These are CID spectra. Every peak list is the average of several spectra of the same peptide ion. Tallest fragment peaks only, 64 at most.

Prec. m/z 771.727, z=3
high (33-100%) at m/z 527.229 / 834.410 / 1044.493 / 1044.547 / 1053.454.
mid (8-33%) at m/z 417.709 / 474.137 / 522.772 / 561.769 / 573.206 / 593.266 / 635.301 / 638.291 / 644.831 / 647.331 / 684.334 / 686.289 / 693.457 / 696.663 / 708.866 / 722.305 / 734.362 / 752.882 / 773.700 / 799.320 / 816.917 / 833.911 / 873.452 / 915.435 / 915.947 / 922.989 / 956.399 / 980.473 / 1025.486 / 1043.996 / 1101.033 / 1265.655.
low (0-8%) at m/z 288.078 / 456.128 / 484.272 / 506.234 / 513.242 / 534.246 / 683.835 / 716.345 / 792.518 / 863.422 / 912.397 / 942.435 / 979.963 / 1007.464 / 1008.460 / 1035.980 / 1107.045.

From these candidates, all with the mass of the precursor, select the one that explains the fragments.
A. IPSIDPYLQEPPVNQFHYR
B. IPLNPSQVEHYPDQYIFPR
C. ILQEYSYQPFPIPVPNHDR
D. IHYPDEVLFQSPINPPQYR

Answer C: ILQEYSYQPFPIPVPNHDR. Matched b and y ions per candidate: 0 for A, 0 for B, 15 for C and 0 for D.

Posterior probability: 0.99
Fragment annotation:
ion	m/z
y5+	638.291
y7+	834.410
y7++	417.709
y9+	1044.547
y9++	522.772
y11++	644.831
y12++	708.866
y14++	833.911
y15++	915.435
y16++	979.963
y17++	1043.996
b4+	484.272
b5+	647.331
b6+	734.362
b8+	1025.486
b6-H2O+	716.345
b8-H2O+	1007.464
b8-NH3+	1008.460
int LQEY	534.246
y15++ M+1	915.947
y17++ M+1	1044.493